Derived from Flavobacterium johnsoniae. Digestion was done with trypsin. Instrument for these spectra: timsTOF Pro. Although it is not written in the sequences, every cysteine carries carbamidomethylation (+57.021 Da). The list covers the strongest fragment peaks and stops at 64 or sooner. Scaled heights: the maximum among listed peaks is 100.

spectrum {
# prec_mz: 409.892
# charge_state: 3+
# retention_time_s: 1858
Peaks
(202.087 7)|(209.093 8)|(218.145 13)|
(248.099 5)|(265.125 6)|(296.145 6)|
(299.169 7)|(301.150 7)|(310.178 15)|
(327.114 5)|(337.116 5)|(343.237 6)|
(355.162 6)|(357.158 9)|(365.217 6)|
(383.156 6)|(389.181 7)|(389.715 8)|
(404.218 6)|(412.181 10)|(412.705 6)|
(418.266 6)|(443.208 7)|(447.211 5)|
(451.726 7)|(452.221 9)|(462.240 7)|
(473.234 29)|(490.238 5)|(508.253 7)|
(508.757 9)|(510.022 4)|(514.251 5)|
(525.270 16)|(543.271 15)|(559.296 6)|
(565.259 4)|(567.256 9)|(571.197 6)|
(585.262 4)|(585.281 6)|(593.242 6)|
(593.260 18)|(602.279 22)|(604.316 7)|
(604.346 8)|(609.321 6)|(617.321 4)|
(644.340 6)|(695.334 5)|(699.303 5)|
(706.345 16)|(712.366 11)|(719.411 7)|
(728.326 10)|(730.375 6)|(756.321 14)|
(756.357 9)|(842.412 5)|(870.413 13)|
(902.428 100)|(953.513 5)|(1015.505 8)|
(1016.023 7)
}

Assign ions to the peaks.
y2 +YK (310.178) | y3 +Y (473.234) | y4 +E (602.279) | y5 +K (730.375) | y7 +GD (902.428) | y8 +L (1015.505) | y8 2+ (508.253) | y4-NH3 (585.262) | y5-H2O (712.366) | y7-NH3 2+ (443.208) | parent-NH3 3+ (404.218) | int GDK (301.150)

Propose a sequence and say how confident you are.
1) IVLGDKEYYK (prob. 0.99)